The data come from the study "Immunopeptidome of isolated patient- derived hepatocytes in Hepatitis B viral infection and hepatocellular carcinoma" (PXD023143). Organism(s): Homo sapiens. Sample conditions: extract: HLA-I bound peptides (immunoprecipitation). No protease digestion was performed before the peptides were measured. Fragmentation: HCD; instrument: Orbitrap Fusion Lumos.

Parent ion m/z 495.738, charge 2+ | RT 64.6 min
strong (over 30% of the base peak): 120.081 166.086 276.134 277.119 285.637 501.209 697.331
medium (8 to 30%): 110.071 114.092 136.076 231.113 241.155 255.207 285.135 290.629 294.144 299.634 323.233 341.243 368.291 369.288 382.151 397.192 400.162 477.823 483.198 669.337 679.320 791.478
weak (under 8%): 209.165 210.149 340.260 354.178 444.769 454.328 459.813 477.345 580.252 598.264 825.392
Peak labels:
  166.09 y_1 +F
  294.14 y_2 +Q
  285.14 b_2 +HF
  400.16 b_3 +D
  501.21 b_4 +T
  598.26 b_5 +P
  299.63 b_5^2+
  697.33 b_6 +V
  825.39 b_7 +Q
  276.13 y_2-H2O
  277.12 y_2-NH3
  382.15 b_3-H2O
  483.20 b_4-H2O
  580.25 b_5-H2O
  290.63 b_5-H2O^2+
  679.32 b_6-H2O
  669.34 a_6
  110.07 imm. H
  120.08 imm. F
Best candidate: HFDTPVQF - confident
Mods: none
Chemical formula: C47H63N11O13
Calculated monoisotopic mass: 989.4607 Da
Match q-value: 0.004
Source protein: Headcase protein homolog (HECA, Q9UBI9)